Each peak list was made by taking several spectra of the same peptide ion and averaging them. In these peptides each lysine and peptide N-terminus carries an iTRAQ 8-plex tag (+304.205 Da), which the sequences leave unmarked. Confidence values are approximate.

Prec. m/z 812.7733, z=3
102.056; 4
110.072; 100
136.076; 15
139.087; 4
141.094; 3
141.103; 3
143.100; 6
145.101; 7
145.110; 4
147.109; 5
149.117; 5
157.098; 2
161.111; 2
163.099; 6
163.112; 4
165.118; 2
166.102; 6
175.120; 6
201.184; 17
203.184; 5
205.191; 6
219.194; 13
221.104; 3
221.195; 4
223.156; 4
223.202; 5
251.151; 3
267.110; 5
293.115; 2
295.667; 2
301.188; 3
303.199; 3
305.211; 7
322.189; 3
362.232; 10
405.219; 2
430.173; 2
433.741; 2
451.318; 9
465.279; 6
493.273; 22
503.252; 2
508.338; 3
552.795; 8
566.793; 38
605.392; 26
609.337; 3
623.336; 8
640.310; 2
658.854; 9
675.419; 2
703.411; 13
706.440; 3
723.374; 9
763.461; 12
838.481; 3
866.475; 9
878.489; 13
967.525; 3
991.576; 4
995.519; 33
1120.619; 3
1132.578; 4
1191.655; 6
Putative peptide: GMPLYEHIAELN[Deamidated]GTPGK
Confidence: 99%
Monoisotopic mass: 2435.2980 Da; Taxon: Escherichia coli
Peak annotations:
102.056,E immonium
110.072,H immonium
136.076,Y immonium
223.156,int HI-28
251.151,int HI
267.110,int EH
293.115,int YE
303.199,y3^2
305.211,cleaved tag
322.189,int HIA
362.232,b1
430.173,int YEH
451.318,y1
465.279,a2
493.273,b2
503.252,int PLYE
508.338,y2
566.793,b7^2
605.392,y3
623.336,b8^2
640.310,int PLYEH
658.854,b9^2
675.419,a4
703.411,b4
706.440,y4
723.374,b10^2
763.461,y5
838.481,a5
866.475,b5
878.489,y6
967.525,a6
991.576,y7
995.519,b6
1120.619,y8
1132.578,b7
1191.655,y9

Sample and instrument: Taxonomy: Escherichia coli. Precursors were fragmented using HCD.